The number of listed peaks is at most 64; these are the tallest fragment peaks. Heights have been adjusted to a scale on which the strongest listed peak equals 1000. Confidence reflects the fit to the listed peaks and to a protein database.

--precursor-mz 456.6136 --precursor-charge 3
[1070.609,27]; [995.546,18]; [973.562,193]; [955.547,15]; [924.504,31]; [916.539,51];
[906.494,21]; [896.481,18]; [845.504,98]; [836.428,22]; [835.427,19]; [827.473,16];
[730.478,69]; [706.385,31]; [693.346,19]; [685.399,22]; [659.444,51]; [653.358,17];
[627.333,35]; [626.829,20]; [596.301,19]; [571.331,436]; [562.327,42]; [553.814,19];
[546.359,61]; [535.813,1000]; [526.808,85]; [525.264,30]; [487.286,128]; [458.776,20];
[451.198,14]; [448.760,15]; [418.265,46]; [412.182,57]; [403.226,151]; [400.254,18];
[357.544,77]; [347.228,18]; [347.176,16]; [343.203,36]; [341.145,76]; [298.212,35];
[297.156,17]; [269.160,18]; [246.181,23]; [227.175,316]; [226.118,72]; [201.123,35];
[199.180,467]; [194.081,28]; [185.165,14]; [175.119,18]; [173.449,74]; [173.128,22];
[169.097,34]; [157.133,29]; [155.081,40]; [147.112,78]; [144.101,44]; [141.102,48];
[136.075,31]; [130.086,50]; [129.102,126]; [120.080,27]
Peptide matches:
  LLAPGADAIKATVK (0.99)
Modifications: none
Precursor error: +0.4 ppm
Neutral mass: 1366.819 Da
Residues whose order the peaks leave open: none
Peak labels: 129.10 y1-H2O+, 130.09 y1-NH3+, 141.10 internal-AP-CO, 147.11 y1+, 155.08 internal-PG, 169.10 internal-AP, 199.18 a2+, 201.12 y4-NH3++, 226.12 internal-APG, 227.18 b2+, 246.18 y2+, 297.16 internal-APGA, 298.21 b3+, 341.15 internal-PGAD, 347.23 y3+, 357.54 y11+++, 400.25 y4-H2O+, 412.18 internal-PGADA, 418.27 y4+, 458.78 y9++, 487.29 y10++, 525.26 internal-PGADAI, 526.81 y11-H2O++, 535.81 y11++, 546.36 y5+, 562.33 y12-H2O++, 571.33 y12++, 659.44 y6+, 730.48 y7+, 845.50 y8+, 916.54 y9+, 955.55 y10-H2O+, 973.56 y10+, 1070.61 y11+

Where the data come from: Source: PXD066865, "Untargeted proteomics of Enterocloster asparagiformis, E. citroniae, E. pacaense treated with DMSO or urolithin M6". Sample conditions: material: cell lysate; treatment: vehicle (DMSO); time: 4 h. Proteins were digested with trypsin. Data acquired on Orbitrap Fusion.